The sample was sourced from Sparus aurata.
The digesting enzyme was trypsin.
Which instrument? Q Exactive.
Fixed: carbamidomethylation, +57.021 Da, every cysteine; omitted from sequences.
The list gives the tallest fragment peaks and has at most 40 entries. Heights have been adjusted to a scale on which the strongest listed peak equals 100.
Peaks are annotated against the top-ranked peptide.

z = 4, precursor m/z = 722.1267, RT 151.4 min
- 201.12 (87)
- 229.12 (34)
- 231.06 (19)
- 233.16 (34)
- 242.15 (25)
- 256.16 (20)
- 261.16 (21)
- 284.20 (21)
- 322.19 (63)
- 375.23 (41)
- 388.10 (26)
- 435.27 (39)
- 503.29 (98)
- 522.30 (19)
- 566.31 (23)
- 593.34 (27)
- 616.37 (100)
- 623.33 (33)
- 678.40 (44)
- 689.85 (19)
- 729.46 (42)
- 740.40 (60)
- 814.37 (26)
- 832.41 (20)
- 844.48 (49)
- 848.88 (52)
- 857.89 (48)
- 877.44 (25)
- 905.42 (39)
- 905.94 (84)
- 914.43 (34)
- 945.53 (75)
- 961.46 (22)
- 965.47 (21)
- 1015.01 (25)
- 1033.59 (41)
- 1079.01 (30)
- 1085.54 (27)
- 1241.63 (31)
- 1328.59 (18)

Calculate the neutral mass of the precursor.
2884.478 Da, calculated as (m/z − 1.00728) × 4.

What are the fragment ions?
- y3 +SIR, 375.23
- y4 +Q, 503.29
- y5 +L, 616.37
- y6 +L, 729.46
- y7 +D, 844.48
- y8 +T, 945.53
- b3 +IAH, 322.19
- b4 +I, 435.27
- b5 +M, 566.31
- b6 +G, 623.33
- b15 2+, 814.37
- b16 2+ +S, 857.89
- b17 2+ +I, 914.43
- b20 2+ +ITD, 1079.01
- b16-H2O 2+, 848.88
- b17-H2O 2+, 905.42
- int. SI, 201.12
- int. DL, 229.12
- int. LQ, 242.15

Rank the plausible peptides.
* IAHIMGPPDQCQHAASIITDLLQSIR, 0.99

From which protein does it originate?
KH-type splicing regulatory protein (KHSRP, A0A671TKQ4), residues 314 to 339.

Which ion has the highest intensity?
For m/z 616.37, the assignment is y5: the last 5 residues (LQSIR), charge 1+.

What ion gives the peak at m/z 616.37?
Ion: y5. m/z: 616.37. Corresponds to the last 5 residues (LQSIR), charge 1+.